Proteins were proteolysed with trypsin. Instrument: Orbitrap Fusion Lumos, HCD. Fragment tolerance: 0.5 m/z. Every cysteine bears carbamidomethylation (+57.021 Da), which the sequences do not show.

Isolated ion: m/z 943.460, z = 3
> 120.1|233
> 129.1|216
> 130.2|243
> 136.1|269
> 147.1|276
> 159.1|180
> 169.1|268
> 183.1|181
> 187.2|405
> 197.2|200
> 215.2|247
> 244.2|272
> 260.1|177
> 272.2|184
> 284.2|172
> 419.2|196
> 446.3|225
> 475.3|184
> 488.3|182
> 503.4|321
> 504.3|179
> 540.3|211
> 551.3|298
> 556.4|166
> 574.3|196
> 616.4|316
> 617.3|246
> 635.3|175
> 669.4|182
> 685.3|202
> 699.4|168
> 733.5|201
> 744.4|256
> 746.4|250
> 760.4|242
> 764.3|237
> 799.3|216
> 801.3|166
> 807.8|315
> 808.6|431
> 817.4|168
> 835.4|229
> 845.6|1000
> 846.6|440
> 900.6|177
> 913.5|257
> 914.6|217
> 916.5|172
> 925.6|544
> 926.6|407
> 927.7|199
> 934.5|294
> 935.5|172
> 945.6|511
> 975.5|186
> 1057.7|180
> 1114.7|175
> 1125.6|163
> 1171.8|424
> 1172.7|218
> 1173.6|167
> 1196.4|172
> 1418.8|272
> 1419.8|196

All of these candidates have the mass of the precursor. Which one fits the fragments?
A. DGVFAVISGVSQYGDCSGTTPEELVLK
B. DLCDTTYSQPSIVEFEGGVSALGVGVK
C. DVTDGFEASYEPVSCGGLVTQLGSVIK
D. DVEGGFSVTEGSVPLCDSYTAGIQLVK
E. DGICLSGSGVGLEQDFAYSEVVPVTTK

C, namely DVTDGFEASYEPVSCGGLVTQLGSVIK. The number of matched b and y ions is 9 for A, 2 for B, 18 for C, 4 for D and 3 for E.

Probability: 99%
Fragment annotation: 120.1 immonium F, 129.1 y(1)-H2O, 130.2 y(1)-NH3, 136.1 immonium Y, 147.1 y(1), 187.2 a(2), 197.2 b(2)-H2O, 215.2 b(2), 260.1 y(2), 446.3 y(4), 488.3 b(5), 503.4 y(5), 616.4 y(6), 635.3 b(6), 744.4 y(7), 746.4 b(7)-H2O, 764.3 b(7), 807.8 y(16)^2, 817.4 b(8)-H2O, 835.4 b(8), 845.6 y(8), 846.6 y(8) M+1, 1057.7 y(10), 1114.7 y(11), 1171.8 y(12), 1172.7 y(12) M+1, 1196.4 b(11)-H2O, 1418.8 y(14), 1419.8 y(14) M+1